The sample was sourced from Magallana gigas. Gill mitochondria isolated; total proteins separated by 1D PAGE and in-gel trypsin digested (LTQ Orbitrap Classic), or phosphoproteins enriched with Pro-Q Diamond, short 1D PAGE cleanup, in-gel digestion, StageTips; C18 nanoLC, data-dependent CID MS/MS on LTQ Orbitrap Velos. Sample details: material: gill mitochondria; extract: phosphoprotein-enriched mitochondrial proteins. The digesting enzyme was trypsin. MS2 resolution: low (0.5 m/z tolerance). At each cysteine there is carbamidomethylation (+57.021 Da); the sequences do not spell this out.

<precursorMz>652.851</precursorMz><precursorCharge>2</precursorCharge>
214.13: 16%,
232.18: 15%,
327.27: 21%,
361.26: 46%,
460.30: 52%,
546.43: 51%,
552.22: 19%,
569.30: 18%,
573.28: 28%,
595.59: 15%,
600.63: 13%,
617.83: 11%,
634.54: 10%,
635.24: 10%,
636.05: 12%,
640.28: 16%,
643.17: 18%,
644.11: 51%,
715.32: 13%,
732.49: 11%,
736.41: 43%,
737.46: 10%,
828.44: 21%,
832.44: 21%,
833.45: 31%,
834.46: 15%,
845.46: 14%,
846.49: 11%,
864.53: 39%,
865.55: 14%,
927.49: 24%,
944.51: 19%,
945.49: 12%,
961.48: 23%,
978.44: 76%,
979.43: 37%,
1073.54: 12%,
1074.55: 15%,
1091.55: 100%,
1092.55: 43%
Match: NVLNQYLVEGR
Certainty: confident
Monoisotopic mass: 1303.6884 Da | Matched intensity: 82% | Bond coverage: 8 of 10 | Precursor neutral mass: 1303.687 Da
Fragment annotation:
m/z 214.13: b(2)
m/z 232.18: y(2)
m/z 327.27: b(3)
m/z 361.26: y(3)
m/z 460.30: y(4)
m/z 546.43: y(9)^2+
m/z 552.22: b(5)-NH3
m/z 569.30: b(5)
m/z 573.28: y(5)
m/z 644.11: precursor-H2O^2+
m/z 715.32: b(6)-NH3
m/z 732.49: b(6)
m/z 736.41: y(6)
m/z 737.46: y(6) isotope
m/z 828.44: b(7)-NH3
m/z 845.46: b(7)
m/z 864.53: y(7)
m/z 865.55: y(7) isotope
m/z 927.49: b(8)-NH3
m/z 944.51: b(8)
m/z 945.49: b(8) isotope
m/z 961.48: y(8)-NH3
m/z 978.44: y(8)
m/z 979.43: y(8) isotope
m/z 1073.54: b(9)
m/z 1074.55: y(9)-NH3
m/z 1091.55: y(9)
m/z 1092.55: y(9) isotope